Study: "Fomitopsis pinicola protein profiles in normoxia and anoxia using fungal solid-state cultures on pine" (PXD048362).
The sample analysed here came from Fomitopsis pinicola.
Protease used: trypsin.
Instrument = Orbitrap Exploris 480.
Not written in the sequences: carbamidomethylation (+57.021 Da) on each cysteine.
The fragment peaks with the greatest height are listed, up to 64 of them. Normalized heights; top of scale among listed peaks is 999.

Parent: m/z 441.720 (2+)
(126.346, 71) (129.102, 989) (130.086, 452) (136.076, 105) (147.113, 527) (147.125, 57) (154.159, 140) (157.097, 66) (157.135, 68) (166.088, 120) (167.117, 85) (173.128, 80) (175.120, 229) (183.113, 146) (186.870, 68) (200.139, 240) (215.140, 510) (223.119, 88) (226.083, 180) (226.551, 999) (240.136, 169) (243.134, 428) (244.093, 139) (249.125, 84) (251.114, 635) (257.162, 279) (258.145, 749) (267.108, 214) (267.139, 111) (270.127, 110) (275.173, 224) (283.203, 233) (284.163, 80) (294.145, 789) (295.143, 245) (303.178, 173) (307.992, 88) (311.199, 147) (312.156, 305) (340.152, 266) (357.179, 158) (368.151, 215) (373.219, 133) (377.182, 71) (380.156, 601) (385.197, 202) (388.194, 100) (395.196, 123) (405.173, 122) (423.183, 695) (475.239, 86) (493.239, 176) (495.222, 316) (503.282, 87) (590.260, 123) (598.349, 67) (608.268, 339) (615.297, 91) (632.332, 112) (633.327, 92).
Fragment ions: 129.10 y1-H2O, 130.09 y1-NH3, 147.11 y1, 223.12 a2, 251.11 b2, 257.16 y2-H2O, 258.15 y2-NH3, 275.17 y2, 357.18 int. LDQ, 380.16 b3, 385.20 y6++, 493.24 b4, 495.22 int. HELD, 503.28 y4, 590.26 b5-H2O, 608.27 b5, 615.30 y5-NH3, 632.33 y5
Sequence: [Acetyl]-AHELDQK
Certainty: high
Modified residues: acetylation on the N-terminus | Molecular formula: C37H59N11O14 | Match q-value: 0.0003